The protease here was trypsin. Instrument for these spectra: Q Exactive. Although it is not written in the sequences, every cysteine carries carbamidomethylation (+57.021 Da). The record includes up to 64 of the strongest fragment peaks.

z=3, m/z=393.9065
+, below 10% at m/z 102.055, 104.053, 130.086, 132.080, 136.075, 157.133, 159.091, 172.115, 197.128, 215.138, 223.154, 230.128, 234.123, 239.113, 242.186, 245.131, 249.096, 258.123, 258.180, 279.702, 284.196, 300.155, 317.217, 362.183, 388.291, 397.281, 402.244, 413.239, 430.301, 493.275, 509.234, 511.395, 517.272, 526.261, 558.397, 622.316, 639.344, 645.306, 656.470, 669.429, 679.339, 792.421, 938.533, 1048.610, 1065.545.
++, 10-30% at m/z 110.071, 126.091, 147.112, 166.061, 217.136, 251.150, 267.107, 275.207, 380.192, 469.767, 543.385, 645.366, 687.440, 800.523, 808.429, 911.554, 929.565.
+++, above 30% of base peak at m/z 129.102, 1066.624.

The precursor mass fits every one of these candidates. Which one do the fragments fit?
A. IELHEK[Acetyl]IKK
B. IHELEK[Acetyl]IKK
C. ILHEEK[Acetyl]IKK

Chosen: B (IHELEK[Acetyl]IKK). Match counts for b and y ions: 10 for A, 14 for B and 10 for C.

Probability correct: 0.90
Could also be: IHELEKIK[Acetyl]K (confidence 0.05)
Peak assignments under the best match:
| m/z | ion |
|---|---|
| 102.055 | imm. E |
| 110.071 | imm. H |
| 126.091 | imm. K(ac)-NH3 |
| 129.102 | y1-H2O |
| 130.086 | y1-NH3 |
| 147.112 | y1 |
| 223.154 | a2 |
| 239.113 | int(HE-CO) |
| 242.186 | int(IK) |
| 249.096 | int(HE-H2O) |
| 251.150 | b2 |
| 258.180 | y2-NH3 |
| 267.107 | int(HE) |
| 275.207 | y2 |
| 279.702 | y4++ |
| 284.196 | int(K[Acetyl]I) |
| 300.155 | int(EK[Acetyl]) |
| 362.183 | b3-H2O |
| 380.192 | b3 |
| 388.291 | y3 |
| 413.239 | int(LEK[Acetyl]) |
| 493.275 | b4 |
| 509.234 | int(HELE) |
| 558.397 | y4 |
| 622.316 | b5 |
| 669.429 | y5-H2O |
| 687.440 | y5 |
| 792.421 | b6 |
| 800.523 | y6 |
| 911.554 | y7-H2O |
| 929.565 | y7 |
| 1048.610 | y8-H2O |
| 1066.624 | y8 |